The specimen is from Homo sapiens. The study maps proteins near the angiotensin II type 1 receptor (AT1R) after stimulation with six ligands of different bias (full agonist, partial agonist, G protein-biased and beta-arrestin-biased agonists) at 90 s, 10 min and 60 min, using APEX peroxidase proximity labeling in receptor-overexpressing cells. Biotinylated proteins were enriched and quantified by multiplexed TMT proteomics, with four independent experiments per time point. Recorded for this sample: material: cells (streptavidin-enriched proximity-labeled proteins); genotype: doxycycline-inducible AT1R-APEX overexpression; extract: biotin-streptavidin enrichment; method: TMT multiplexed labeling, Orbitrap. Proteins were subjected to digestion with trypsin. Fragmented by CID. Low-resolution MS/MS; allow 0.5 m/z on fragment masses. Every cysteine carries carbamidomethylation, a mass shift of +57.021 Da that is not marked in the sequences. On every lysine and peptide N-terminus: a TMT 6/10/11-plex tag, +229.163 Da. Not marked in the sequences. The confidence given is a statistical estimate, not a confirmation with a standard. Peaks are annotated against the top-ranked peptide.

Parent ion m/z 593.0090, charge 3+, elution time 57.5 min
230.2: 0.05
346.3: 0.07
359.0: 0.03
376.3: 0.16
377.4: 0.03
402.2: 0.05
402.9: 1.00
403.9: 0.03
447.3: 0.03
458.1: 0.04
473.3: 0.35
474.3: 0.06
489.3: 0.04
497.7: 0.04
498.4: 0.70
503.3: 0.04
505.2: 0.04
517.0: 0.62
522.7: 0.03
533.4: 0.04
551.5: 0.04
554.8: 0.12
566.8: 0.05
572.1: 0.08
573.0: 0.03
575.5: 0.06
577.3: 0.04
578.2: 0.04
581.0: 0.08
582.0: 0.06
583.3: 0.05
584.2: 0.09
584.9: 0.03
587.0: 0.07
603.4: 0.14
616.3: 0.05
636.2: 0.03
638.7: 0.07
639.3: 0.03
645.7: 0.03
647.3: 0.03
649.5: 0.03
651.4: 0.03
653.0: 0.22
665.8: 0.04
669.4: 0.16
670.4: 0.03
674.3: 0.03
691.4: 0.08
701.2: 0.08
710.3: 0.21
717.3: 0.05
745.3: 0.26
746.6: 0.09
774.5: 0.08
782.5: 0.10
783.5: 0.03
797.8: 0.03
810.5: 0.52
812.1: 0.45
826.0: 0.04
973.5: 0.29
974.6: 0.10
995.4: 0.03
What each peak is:
y1: 376.3
y2: 473.3
y4: 669.4
y5: 782.5
y7 2+: 517.0
y11 2+: 710.3
b3: 503.3
b4: 616.3
b5: 745.3
b7: 995.4
b7 2+: 498.4
b8 2+: 554.8
b9 2+: 603.4
b10 2+: 653.0
y4-H2O: 651.4
y1 isotope: 377.4
y2 isotope: 474.3
y4 isotope: 670.4
y5 isotope: 783.5
Interpretation: EGSIEIDIPVPK, carrying a sodium ion in place of a proton (+21.982 Da) at an undetermined site
Assignment confidence: 0.90
From protein: Methylcrotonoyl-CoA carboxylase subunit alpha, mitochondrial (MCCC1, Q96RQ3) | Taxon: Homo sapiens | Measured neutral mass: 1776.005 Da